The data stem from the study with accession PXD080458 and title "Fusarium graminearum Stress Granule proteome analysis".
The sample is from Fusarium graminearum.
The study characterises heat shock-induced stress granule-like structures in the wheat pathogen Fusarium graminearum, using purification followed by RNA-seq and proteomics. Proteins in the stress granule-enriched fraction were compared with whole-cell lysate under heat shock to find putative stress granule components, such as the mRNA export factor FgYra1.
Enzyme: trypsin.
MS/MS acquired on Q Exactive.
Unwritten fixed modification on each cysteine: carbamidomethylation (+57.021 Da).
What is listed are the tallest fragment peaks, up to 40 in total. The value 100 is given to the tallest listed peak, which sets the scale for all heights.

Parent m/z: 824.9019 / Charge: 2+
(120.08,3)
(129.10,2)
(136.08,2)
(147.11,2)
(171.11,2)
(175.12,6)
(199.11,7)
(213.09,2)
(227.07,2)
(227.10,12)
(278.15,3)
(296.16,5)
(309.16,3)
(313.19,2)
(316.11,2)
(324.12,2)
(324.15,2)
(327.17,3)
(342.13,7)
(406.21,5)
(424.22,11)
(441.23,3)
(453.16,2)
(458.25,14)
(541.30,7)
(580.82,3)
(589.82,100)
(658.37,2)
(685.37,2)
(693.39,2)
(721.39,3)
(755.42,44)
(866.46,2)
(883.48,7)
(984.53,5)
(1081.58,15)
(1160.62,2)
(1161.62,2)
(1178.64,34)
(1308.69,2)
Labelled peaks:
m/z 175.12: y1 +R
m/z 458.25: y3 +PW
m/z 658.37: y5 +SL
m/z 755.42: y6 +P
m/z 883.48: y7 +Q
m/z 984.53: y8 +T
m/z 1081.58: y9 +P
m/z 541.30: y9++
m/z 1178.64: y10 +P
m/z 589.82: y10++
m/z 342.13: b3 +[+42.0106]-SDP
m/z 441.23: y3-NH3
m/z 866.46: y7-NH3
m/z 1160.62: y10-H2O
m/z 580.82: y10-H2O++
m/z 227.07: b2-H2O
m/z 324.12: b3-H2O
m/z 453.16: b4-H2O
m/z 171.11: int. PT-CO
m/z 199.11: int. PT
m/z 213.09: int. DP
m/z 227.10: int. PE
m/z 278.15: int. PPT-H2O
m/z 296.16: int. PPT
m/z 309.16: int. PTQ-H2O
m/z 324.15: int. PEP
m/z 327.17: int. PTQ
m/z 424.22: int. PPTQ
m/z 1161.62: y10-H2O iso1
Likeliest peptide: [+42.0106]-SDPEPPTQPSLPWR - confident
Mods: acetylation on the N-terminus
Theoretical neutral mass: 1647.7893 Da
Precursor mass error: -0.0 ppm
Matched intensity: 92%
Cleavages seen: 9 of 13
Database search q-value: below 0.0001
Protein match: Tafazzin family protein (FUG_LOCUS541843, A0A2H3HE20)
Protein positions: 2-15
Measured neutral mass: 1647.789 Da
Residues the ladder does not order: S1-P3, S10-L11, P12-W13